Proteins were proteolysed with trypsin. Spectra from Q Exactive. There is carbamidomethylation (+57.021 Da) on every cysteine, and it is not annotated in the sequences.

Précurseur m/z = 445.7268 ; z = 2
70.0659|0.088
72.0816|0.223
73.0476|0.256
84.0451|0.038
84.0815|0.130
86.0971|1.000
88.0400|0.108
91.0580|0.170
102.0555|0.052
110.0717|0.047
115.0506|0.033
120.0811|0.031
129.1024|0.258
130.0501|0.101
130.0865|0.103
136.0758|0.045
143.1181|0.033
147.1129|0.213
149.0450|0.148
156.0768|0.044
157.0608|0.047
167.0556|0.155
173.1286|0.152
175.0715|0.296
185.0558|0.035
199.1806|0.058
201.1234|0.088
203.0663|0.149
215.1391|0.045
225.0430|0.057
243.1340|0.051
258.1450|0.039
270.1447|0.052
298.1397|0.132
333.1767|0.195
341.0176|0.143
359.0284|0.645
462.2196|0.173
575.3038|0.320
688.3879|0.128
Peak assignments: [(86.0971, "immonium L/I"), (575.3038, "y5+"), (175.0715, "a2+"), (129.1024, "y1-H2O+"), (147.1129, "y1+"), (333.1767, "y3+"), (462.2196, "y4+"), (173.1286, "int SL-CO"), (203.0663, "b2+"), (298.1397, "b3-H2O+"), (84.0815, "immonium K-NH3"), (688.3879, "y6+"), (88.0400, "a1+"), (130.0865, "y1-NH3+"), (201.1234, "int SL"), (102.0555, "immonium E"), (243.1340, "int LE"), (215.1391, "int LE-CO"), (258.1450, "y2-H2O+"), (84.0451, "immonium E-H2O"), (185.0558, "b2-H2O+")]
Leading candidate: DSLLEGEK
How sure: high, 99%
PTMs: none | Formula: C37H63N9O16 | Calculated monoisotopic mass: 889.4393 Da | Mass error: -0.3 ppm | Intensity explained: 61% | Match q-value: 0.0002 | Residues the ladder does not order: D1-S2, G6-E7